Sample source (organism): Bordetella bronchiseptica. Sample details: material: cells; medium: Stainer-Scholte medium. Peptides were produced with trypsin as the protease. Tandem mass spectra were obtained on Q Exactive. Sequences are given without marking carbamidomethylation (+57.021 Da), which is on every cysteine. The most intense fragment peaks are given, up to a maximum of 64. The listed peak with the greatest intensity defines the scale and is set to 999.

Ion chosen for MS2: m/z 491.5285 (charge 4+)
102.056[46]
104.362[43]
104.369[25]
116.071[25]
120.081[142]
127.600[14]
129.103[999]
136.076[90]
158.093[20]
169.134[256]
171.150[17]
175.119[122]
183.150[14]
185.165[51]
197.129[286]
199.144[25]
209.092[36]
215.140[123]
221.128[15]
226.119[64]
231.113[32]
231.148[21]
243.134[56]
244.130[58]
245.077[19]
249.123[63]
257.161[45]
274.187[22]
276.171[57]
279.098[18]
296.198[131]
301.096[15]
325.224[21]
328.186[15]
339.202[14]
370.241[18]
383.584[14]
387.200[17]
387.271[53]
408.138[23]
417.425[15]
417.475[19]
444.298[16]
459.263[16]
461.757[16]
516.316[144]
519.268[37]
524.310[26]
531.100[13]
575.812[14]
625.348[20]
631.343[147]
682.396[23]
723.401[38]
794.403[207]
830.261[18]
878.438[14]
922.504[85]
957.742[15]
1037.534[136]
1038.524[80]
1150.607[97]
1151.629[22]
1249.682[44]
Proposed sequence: IEFKPVVIDKYDEIVR
Confidence: 0.99
Modified residues: none; Calculated monoisotopic mass: 1962.0826 Da; Mass error: +1.2 ppm; Protein: General L-amino acid-binding periplasmic protein AapJ (aapJ_2, A0ABR4RI95); Residues: 168-183; Order taken from the database: I1-E2, F3-K4, P5-V6
Assigned peaks: 102.056: immonium E, 120.081: immonium F, 136.076: immonium Y, 158.093: y1-NH3, 175.119: y1, 215.140: a2, 243.134: b2, 257.161: y2-NH3, 274.187: y2, 296.198: internal PVV, 325.224: internal KPV, 328.186: internal VID, 370.241: y3-NH3, 387.271: y3, 461.757: y7++, 516.316: y4, 519.268: y8++, 524.310: internal PVVID, 575.812: y9++, 625.348: y10++, 631.343: y5, 723.401: y12++, 794.403: y6, 922.504: y7, 1037.534: y8, 1150.607: y9, 1249.682: y10